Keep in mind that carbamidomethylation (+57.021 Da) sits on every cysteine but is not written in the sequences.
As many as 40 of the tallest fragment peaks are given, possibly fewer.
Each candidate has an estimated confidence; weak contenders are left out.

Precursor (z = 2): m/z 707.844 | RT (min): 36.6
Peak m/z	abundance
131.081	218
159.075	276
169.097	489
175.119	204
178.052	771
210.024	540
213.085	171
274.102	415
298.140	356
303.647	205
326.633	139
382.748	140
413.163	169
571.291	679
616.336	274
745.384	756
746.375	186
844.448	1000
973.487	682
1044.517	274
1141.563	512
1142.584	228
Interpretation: SADPAEVEQEALR
Chance of being right: 0.99
Also possible: none
Modifications: none; Chemical formula: C58H95N17O24; Backbone bonds with an ion: 8 of 12; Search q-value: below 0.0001; Source protein: Circadian input-output histidine kinase CikA (RAM_34820, A0A9R0P368); Species: Amycolatopsis mediterranei
Annotation:
mz,ion
131.081,a2
159.075,b2
169.097,int. PA
175.119,y1
213.085,int. DP
274.102,b3
298.140,int. PAE
413.163,int. DPAE
571.291,y10^2+
616.336,y5
745.384,y6
844.448,y7
973.487,y8
1044.517,y9
1141.563,y10

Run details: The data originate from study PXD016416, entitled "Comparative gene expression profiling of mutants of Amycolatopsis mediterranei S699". The sample derives from Amycolatopsis mediterranei S699. Sample conditions: material: cells. Proteolysis was carried out with trypsin. Spectrometer: Q Exactive.